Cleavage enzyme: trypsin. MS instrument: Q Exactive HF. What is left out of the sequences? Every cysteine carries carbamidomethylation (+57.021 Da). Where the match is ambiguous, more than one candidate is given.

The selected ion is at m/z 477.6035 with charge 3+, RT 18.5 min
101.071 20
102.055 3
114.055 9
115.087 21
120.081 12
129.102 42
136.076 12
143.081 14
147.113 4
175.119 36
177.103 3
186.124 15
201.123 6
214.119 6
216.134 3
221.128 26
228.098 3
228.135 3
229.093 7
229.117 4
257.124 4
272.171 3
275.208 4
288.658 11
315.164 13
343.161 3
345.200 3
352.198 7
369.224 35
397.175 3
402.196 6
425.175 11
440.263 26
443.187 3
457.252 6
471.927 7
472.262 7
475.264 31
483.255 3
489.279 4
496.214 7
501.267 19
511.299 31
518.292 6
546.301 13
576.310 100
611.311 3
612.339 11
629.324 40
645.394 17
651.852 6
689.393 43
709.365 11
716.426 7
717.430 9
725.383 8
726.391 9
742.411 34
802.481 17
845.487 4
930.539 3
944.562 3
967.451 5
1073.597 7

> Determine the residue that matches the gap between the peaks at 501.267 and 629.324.
The match is glutamine (Q): gap 128.057, residue mass 128.059.

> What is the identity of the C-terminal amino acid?
Arginine, written R.

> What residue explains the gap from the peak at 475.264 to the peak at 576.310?
For a gap of 101.046, the match is threonine (T), with residue mass 101.048.

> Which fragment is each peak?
[(101.071, "Imm-Q"), (175.119, "y1"), (186.124, "b2"), (201.123, "internal-TV"), (228.135, "internal-VQ"), (288.658, "y5(2+)"), (315.164, "b6(2+)"), (345.200, "y6(2+)"), (402.196, "b4"), (457.252, "y4-18"), (471.927, "prec-17(3+)"), (472.262, "prec-17(3+) M+1"), (475.264, "y4"), (483.255, "b5-18"), (501.267, "b5"), (576.310, "y5"), (611.311, "b6-18"), (629.324, "b6"), (651.852, "y12(2+)"), (689.393, "y6"), (725.383, "b7-17"), (742.411, "b7"), (802.481, "y7"), (930.539, "y8")]

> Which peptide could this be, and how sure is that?
1. KGDTVQIITGKDR (firm)

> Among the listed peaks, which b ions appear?
b2, b4, b5, b6 and b7.